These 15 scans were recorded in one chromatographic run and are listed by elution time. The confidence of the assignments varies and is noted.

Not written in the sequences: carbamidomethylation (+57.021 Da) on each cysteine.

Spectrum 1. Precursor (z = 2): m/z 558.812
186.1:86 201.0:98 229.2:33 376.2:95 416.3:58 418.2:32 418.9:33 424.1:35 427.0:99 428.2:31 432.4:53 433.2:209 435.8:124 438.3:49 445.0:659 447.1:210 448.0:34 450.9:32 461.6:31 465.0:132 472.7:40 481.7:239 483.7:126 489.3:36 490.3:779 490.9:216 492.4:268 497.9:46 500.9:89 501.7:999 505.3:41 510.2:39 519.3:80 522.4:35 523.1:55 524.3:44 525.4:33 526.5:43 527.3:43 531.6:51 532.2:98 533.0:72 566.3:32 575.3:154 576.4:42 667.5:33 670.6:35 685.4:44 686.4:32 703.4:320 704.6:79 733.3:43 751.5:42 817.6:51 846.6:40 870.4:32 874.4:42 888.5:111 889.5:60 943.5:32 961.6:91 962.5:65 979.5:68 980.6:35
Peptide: DIGKKKFGSH, probability 99%
Matched intensity: 50%
Backbone bonds with an ion: 8 of 9
From protein: Protein rer1 (rer1, Q10358)
Protein positions: 175-184
Fragment assignments: 501.7 = y9++, 445.0 = y8++, 703.4 = y6, 492.4 = y9-H2O++, 447.1 = y4, 575.3 = y5, 435.8 = y8-H2O++, 888.5 = y8, 201.0 = a2, 961.6 = b9, 704.6 = y6 M+1, 962.5 = b9 M+1, 889.5 = y8 M+1, 416.3 = y7++, 817.6 = b7, 685.4 = y6-H2O, 576.4 = y5 M+1, 670.6 = b6, 448.0 = y4 M+1, 229.2 = b2, 943.5 = b9-H2O

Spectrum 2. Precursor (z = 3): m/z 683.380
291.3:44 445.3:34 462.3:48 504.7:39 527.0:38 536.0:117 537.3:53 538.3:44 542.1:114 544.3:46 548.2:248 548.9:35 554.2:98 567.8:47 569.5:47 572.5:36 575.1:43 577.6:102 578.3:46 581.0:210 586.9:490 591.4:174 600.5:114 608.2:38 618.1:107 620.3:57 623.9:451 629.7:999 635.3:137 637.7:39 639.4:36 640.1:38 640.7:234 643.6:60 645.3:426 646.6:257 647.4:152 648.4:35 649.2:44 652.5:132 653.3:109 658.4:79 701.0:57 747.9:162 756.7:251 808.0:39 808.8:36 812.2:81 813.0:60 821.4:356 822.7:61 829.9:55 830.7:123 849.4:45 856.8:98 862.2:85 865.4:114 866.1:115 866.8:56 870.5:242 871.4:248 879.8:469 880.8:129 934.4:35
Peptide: DRRSGKKIEESPKFVKSG, probability 90%
Matched intensity: 45%
Backbone bonds with an ion: 8 of 17
Fragment assignments: 629.7 = b16+++, 586.9 = b15+++, 879.8 = b15++, 645.3 = y17+++, 821.4 = b14-H2O++ or b14-NH3++, 756.7 = b13++, 870.5 = b15-H2O++, 591.4 = b10-H2O++, 536.0 = b9++, 600.5 = b10++, 554.2 = y10++ or b5-H2O, 829.9 = b14++, 849.4 = y8, 291.3 = y3, 572.5 = b5

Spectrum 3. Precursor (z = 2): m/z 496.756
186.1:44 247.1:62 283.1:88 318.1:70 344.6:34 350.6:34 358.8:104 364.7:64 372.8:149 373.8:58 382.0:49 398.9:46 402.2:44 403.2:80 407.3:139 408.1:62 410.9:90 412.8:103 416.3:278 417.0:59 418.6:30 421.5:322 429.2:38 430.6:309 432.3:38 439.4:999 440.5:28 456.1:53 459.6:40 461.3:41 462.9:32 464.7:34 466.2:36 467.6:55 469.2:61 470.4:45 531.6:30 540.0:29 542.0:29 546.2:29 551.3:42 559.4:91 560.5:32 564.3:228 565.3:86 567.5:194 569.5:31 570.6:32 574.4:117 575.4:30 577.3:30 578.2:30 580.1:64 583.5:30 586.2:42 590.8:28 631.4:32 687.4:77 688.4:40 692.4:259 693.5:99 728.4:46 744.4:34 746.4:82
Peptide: DGKKPGYLD, probability 99%
Matched intensity: 46%
Backbone bonds with an ion: 6 of 8
From protein: Glucose-6-phosphate 1-dehydrogenase (zwf1, O00091)
Protein positions: 297-305
Fragment assignments: 439.4 = y8++, 421.5 = b8-H2O++, 430.6 = b8++ or y8-H2O++, 692.4 = y6, 564.3 = y5, 693.5 = y6 M+1, 410.9 = y7++, 283.1 = b3-H2O, 746.4 = b7, 247.1 = y2, 728.4 = b7-H2O, 429.2 = b4, 583.5 = b6

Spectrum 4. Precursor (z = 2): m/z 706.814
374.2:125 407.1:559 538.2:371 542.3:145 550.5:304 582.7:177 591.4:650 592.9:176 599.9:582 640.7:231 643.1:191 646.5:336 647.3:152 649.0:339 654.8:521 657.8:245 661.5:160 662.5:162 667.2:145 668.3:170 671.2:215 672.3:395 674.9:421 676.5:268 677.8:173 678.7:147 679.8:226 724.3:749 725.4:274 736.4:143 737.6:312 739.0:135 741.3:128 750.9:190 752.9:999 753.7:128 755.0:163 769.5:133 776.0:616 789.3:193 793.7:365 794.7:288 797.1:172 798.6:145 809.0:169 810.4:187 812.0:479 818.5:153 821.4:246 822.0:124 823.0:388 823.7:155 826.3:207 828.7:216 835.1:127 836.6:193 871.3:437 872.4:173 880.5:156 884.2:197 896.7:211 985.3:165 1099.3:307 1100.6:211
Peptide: DVVNNFGESSHAH, probability 99%
Matched intensity: 22%
Backbone bonds with an ion: 7 of 12
From protein: Uncharacterized protein C63.14 (SPCC63.14, Q9Y7U0)
Protein positions: 840-852
Fragment assignments: 724.3 = y7, 599.9 = y11++, 871.3 = y8, 538.2 = y5, 1099.3 = y10, 550.5 = y10++, 725.4 = y7 M+1, 671.2 = b6-H2O, 872.4 = y8 M+1, 985.3 = y9, 667.2 = y6, 542.3 = b5

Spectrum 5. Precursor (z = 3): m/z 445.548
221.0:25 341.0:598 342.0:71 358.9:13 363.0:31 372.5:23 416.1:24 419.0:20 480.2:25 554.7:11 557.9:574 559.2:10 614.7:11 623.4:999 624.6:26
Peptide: DRCEQIRGVMA, probability 90%
Matched intensity: 66%
Backbone bonds with an ion: 2 of 10
From protein: Heat shock protein 60, mitochondrial (hsp60, Q09864)
Protein positions: 375-385
Fragment assignments: 623.4 = b10++, 557.9 = b9++, 221.0 = y2, 416.1 = b10+++

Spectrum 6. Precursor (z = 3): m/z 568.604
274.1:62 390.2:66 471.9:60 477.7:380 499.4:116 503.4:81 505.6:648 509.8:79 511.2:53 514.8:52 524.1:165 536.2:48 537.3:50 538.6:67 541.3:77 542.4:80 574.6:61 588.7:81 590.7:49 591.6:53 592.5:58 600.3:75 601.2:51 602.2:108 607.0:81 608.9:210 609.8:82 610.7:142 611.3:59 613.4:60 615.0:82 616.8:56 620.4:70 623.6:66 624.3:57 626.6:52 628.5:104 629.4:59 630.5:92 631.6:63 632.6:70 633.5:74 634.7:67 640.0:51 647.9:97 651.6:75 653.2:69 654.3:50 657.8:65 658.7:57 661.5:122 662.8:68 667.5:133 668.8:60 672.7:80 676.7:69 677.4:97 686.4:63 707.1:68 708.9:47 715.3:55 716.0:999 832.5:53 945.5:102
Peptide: DGTPTDFATHSALGGTR, probability 99%
Matched intensity: 31%
Backbone bonds with an ion: 7 of 16
From protein: Zinc-type alcohol dehydrogenase-like protein C1773.06c (SPBC1773.06c, O94564)
Protein positions: 98-114
Fragment assignments: 716.0 = y14++, 477.7 = y14+++, 667.5 = y13++, 661.5 = y7, 677.4 = b14-H2O++, 503.4 = y5, 390.2 = y4, 686.4 = b14++, 274.1 = b3, 616.8 = y12++

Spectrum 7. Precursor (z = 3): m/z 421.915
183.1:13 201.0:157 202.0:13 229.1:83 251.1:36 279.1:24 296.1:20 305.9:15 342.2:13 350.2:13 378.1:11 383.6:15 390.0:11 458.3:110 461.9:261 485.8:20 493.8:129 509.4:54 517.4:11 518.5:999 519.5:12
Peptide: DLLTNVYGLKK, probability 60%
Fragment assignments: 518.5 = y9++, 461.9 = y8++, 201.0 = a2, 229.1 = b2, 509.4 = y9-H2O++, 279.1 = b5++

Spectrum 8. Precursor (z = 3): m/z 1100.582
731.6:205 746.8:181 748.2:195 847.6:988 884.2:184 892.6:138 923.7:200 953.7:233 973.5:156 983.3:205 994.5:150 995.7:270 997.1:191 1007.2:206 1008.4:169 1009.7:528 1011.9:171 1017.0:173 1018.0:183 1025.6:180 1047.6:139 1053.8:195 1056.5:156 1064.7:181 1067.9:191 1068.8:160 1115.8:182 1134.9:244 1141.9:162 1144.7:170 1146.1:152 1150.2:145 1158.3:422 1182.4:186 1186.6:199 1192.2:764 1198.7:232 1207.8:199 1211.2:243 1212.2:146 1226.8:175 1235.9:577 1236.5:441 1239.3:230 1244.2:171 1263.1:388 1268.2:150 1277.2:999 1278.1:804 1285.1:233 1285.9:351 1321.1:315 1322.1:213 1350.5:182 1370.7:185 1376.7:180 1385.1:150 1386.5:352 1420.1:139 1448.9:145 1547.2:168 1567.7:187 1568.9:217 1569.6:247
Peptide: DAVVFKAVGVAPDTAKYPNGARWYKQIATY, probability 90%
Matched intensity: 15%
Backbone bonds with an ion: 7 of 29
From protein: Elongation factor 1-beta (tef5, O74173)
Protein positions: 34-63
Fragment assignments: 1235.9 = y22++, 1321.1 = y24++, 1285.1 = y23++, 1568.9 = y13 M+1, 731.6 = b7, 923.7 = y25+++, 1207.8 = b23++, 1567.7 = y13, 1370.7 = b14, 1385.1 = y25++

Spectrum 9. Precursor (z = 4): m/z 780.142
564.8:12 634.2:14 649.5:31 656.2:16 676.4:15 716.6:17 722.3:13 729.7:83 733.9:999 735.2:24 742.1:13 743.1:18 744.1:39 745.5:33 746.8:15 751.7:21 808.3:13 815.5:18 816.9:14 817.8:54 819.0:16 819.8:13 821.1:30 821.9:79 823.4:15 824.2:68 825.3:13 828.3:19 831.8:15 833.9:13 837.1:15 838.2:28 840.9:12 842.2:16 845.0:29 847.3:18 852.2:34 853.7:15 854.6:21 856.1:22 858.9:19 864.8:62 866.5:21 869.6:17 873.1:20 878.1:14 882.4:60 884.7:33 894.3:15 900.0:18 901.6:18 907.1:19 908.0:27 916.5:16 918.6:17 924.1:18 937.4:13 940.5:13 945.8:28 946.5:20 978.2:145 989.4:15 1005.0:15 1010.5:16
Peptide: DAPDQESVEKAGQEFGYPFVLKSKTLAY, probability 99%
Matched intensity: 45%
Backbone bonds with an ion: 2 of 27
From protein: Phosphoribosylaminoimidazole carboxylase (ade6, P15567)
Protein positions: 123-150
Fragment assignments: 733.9 = b14-H2O++, 978.2 = y26+++, 845.0 = b16++

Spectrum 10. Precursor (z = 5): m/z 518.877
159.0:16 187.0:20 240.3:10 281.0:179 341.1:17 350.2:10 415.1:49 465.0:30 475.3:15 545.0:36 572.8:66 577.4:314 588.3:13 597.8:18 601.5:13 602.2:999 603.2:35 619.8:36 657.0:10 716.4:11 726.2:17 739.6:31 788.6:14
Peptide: DAVEDSVKRLGTYIDVLQIHRY, probability 90%
Matched intensity: 6%
Backbone bonds with an ion: 3 of 21
From protein: Putative aryl-alcohol dehydrogenase C977.14c (SPAC977.14c, Q9P7U2)
Protein positions: 137-158
Fragment assignments: 415.1 = b4, 739.6 = y12++, 465.0 = y7++

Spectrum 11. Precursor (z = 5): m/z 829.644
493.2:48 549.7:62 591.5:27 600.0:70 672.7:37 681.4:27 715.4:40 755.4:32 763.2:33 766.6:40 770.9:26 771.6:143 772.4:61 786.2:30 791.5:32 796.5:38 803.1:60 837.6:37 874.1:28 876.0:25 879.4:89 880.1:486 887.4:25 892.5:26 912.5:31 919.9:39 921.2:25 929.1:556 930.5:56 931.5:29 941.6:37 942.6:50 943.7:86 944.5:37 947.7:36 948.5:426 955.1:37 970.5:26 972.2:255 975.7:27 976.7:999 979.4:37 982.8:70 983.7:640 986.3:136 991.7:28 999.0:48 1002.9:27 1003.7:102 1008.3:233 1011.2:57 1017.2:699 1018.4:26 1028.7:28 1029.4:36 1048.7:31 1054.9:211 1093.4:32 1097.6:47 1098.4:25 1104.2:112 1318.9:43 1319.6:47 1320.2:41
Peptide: DQINRPIFLTYFPLEIKSFYMKRVVDRPELTESV, probability 90%
Matched intensity: 8%
Backbone bonds with an ion: 3 of 33
From protein: Probable asparagine--tRNA ligase, cytoplasmic (nrs1, O94567)
Protein positions: 449-482
Fragment assignments: 972.2 = b16-H2O++, 879.4 = y22+++, 930.5 = y8, 1097.6 = b9, 1318.9 = y22++, 912.5 = y8-H2O, 931.5 = y8 M+1

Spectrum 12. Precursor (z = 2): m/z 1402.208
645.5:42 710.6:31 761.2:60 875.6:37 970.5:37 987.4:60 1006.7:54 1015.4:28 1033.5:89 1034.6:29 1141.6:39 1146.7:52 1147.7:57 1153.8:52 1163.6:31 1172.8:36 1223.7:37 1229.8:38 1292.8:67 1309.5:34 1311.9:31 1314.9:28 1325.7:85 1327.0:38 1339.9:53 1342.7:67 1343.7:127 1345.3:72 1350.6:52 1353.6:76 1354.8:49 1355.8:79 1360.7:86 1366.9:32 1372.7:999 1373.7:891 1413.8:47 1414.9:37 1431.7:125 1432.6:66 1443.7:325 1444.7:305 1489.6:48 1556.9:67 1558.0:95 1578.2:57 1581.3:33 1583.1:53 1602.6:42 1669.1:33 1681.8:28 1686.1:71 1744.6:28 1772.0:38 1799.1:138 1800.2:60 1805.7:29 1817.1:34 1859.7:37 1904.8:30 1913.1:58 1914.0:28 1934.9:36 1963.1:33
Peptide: DGENYTVLLNQLAPELCSRAPLQTT, probability 90%
Matched intensity: 60%
Backbone bonds with an ion: 6 of 24
From protein: Fimbrin (fim1, O59945)
Protein positions: 293-317
Fragment assignments: 1372.7 = y12, 1373.7 = y12 M+1, 1443.7 = y13, 1444.7 = y13 M+1, 1799.1 = y16, 1343.7 = b12-NH3, 1431.7 = b13, 1033.5 = y9, 1360.7 = b12, 1556.9 = y14, 1432.6 = b13 M+1, 987.4 = b9-H2O, 1800.2 = y16 M+1, 1146.7 = y10, 1034.6 = y9 M+1

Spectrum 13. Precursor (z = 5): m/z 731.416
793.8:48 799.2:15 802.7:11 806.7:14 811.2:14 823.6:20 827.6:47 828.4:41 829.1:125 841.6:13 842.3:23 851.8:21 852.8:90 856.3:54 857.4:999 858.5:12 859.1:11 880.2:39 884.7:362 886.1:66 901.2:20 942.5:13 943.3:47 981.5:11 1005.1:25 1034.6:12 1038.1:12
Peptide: DLDAQVALKPVVHAALEILALEELTGRKEPTVIT, probability 90%
Matched intensity: 6%
Backbone bonds with an ion: 1 of 33
From protein: Phosphoglucomutase (SPBC32F12.10, O74374)
Protein positions: 521-554
Fragment assignments: 829.1 = y15++

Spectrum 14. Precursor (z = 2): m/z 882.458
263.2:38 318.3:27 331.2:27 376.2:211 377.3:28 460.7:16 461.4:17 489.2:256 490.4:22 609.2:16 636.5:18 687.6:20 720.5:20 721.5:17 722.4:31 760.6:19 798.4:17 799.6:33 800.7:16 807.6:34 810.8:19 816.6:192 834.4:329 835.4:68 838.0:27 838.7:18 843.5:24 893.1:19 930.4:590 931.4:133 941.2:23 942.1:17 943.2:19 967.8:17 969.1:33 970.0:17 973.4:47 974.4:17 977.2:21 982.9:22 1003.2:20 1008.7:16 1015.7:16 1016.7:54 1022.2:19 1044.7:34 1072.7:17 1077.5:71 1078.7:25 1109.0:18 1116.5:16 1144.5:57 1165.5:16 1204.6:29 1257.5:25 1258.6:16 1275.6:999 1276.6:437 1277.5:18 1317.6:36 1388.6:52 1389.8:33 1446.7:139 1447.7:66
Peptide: DFLLPTFPLCLEWL, probability 99%
Matched intensity: 73%
Backbone bonds with an ion: 9 of 13
From protein: Uncharacterized WD repeat-containing protein C17D11.16 (SPBC1711.16, Q9P775)
Protein positions: 177-190
Fragment assignments: 1275.6 = y10, 930.4 = y7, 1276.6 = y10 M+1, 834.4 = b7, 489.2 = b4, 376.2 = b3, 1446.7 = b12, 1077.5 = y8, 835.4 = b7 M+1, 1447.7 = b12 M+1, 1388.6 = y11, 263.2 = b2, 1317.6 = b11, 1044.7 = b9, 1389.8 = y11 M+1, 1204.6 = b10, 377.3 = b3 M+1, 318.3 = y2, 1257.5 = y10-H2O, 1258.6 = y10-H2O M+1

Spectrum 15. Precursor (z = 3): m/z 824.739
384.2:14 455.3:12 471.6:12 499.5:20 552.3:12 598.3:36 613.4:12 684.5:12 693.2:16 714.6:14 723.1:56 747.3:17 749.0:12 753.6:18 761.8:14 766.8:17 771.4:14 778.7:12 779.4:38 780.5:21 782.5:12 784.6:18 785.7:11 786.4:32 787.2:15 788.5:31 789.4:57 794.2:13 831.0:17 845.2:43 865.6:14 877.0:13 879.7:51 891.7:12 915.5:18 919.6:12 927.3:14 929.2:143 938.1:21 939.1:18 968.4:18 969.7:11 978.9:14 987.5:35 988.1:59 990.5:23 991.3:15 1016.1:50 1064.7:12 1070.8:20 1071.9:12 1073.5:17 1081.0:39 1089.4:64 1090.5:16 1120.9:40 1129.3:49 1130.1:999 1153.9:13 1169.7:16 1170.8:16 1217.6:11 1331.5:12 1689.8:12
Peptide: DIDCDEELVQNLLMSVVGQVPV, probability 90%
Matched intensity: 26%
Backbone bonds with an ion: 8 of 21
From protein: Probable clathrin heavy chain (chc1, Q10161)
Protein positions: 818-839
Fragment assignments: 929.2 = b16-H2O++, 1089.4 = b9, 789.4 = y15-H2O++, 723.1 = b12++, 879.7 = b15-H2O++, 1016.1 = b18++, 845.2 = b14++, 779.4 = b13++, 598.3 = y6, 987.5 = b17++, 990.5 = b8, 938.1 = b16++, 1090.5 = b9 M+1, 991.3 = b8 M+1

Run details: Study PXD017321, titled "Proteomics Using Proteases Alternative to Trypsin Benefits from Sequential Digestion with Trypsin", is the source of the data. The analysed material came from Schizosaccharomyces pombe OY26. The study compares proteases alternative to trypsin (elastase, AspN, GluC, chymotrypsin, proteinase K), alone or in sequential digestion with trypsin, for protein identification and sequence coverage in fission yeast whole cell lysates. The runs deposited here are replicate digests of one lysate with AspN or GluC. The sample: strain: oy26; material: whole cell lysate; extract: in-gel digest with AspN. Digestion of the proteins employed Asp-N. Precursors were fragmented using CID; instrument: LTQ Orbitrap Elite. MS2 resolution: low (0.5 m/z tolerance).